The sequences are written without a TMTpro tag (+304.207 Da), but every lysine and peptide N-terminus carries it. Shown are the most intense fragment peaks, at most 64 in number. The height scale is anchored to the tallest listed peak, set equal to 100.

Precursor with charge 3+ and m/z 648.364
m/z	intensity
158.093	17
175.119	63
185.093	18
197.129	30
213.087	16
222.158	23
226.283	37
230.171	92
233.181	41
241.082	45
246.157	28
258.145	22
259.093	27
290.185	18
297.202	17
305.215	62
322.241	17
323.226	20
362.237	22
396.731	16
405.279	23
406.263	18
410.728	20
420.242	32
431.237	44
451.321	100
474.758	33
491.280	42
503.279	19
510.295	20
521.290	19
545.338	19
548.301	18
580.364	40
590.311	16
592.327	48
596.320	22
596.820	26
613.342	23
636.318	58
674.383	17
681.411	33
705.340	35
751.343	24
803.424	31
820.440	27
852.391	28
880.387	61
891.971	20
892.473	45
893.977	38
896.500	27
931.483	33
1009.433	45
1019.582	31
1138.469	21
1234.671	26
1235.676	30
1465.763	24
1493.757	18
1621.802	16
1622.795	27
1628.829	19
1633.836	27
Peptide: TREEQVSGATEK, probability 99%
Modifications: only the fixed ones
Intensity explained: 27%
Cleavages seen: 8 of 11
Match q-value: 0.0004
Ion assignments:
158.093	17	?
175.119	63	?
185.093	18	?
197.129	30	?
213.087	16	?
222.158	23	?
226.283	37	?
230.171	92	?
233.181	41	?
241.082	45	?
246.157	28	?
258.145	22	?
259.093	27	?
290.185	18	?
297.202	17	?
305.215	62	intact tag
322.241	17	?
323.226	20	?
362.237	22	?
396.731	16	?
405.279	23	?
406.263	18	b1+
410.728	20	b4++
420.242	32	?
431.237	44	?
451.321	100	y1+
474.758	33	b5++
491.280	42	?
503.279	19	?
510.295	20	?
521.290	19	?
545.338	19	b2-NH3+
548.301	18	?
580.364	40	y2+
590.311	16	?
592.327	48	?
596.320	22	b8++
596.820	26	b8++ M+1
613.342	23	?
636.318	58	?
674.383	17	b3-NH3+
681.411	33	y3+
705.340	35	?
751.343	24	?
803.424	31	b4-NH3+
820.440	27	?
852.391	28	?
880.387	61	?
891.971	20	?
892.473	45	?
893.977	38	?
896.500	27	y6+
931.483	33	b5-NH3+
1009.433	45	?
1019.582	31	?
1138.469	21	?
1234.671	26	y9-H2O+
1235.676	30	y9-H2O+ M+1
1465.763	24	?
1493.757	18	?
1621.802	16	?
1622.795	27	?
1628.829	19	?
1633.836	27	?

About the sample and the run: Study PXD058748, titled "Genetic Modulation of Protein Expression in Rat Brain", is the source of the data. Sample source (organism): Rattus norvegicus. Sample conditions: material: whole brain. Proteolytic enzyme: trypsin. Data were collected with HCD fragmentation on Orbitrap Fusion.